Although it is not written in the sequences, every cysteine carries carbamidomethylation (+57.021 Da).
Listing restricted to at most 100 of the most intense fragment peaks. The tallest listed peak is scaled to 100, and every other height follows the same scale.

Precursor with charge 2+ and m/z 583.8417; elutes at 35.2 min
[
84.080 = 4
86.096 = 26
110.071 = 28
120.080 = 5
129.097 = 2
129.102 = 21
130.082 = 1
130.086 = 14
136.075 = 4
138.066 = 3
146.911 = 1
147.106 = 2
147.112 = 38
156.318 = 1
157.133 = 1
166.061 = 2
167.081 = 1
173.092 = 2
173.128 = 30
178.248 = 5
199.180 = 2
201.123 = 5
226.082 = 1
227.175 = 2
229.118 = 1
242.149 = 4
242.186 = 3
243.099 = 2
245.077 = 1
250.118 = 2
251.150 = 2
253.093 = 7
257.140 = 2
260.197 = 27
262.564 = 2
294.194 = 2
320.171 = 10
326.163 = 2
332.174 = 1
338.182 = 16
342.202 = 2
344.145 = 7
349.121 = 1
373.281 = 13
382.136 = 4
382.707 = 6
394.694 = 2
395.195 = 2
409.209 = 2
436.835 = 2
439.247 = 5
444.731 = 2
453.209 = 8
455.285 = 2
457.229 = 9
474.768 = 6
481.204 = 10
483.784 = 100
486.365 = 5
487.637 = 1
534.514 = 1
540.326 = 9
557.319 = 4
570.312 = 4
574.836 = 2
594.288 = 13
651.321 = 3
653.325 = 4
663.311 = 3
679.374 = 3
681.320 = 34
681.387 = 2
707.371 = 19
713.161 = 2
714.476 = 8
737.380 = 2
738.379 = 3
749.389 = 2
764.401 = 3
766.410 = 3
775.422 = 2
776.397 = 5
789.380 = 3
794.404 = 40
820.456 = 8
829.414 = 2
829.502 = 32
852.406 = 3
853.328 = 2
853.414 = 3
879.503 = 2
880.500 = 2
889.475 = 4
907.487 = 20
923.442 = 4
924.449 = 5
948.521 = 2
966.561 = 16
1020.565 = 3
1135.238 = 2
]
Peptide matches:
  SLHDEVILLK	near certain
Mods: none | Elemental formula: C53H91N13O16 | Intensity explained: 77% | Cleavages seen: 8 of 9 | Neutral mass: 1165.669 Da
Peaks accounted for: y1 = 147.112, y2 = 260.197, y3 = 373.281, y4 = 486.365, y6 = 714.476, y7 = 829.502, y8 = 966.561, y8(2+) = 483.784, y9(2+) = 540.326, b2 = 201.123, b3 = 338.182, b4 = 453.209, b6 = 681.320, b7 = 794.404, b8 = 907.487, b9 = 1020.565, y1-H2O = 129.102, y1-NH3 = 130.086, y2-H2O = 242.186, b3-H2O = 320.171, b6-H2O = 663.311, b7-H2O = 776.397, b8-H2O = 889.475, a2 = 173.128, a6 = 653.325, a7 = 766.410, precursor-H2O(2+) = 574.836, internal IL-CO = 199.180, internal IL = 227.175, internal EV = 229.118, internal DE = 245.077, internal LH = 251.150, internal HD = 253.093, internal EVI = 342.202, internal DEV = 344.145, internal HDE = 382.136, internal EVIL = 455.285, internal DEVI = 457.229, internal HDEV = 481.204, imm. K-NH3 = 84.080, imm. L/I = 86.096, imm. H = 110.071

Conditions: Material from Prevotella intermedia ATCC 25611 = DSM 20706 was analysed. Experimental condition: strain: ATCC 25611. The digesting enzyme was trypsin. Instrument | Orbitrap Fusion Lumos.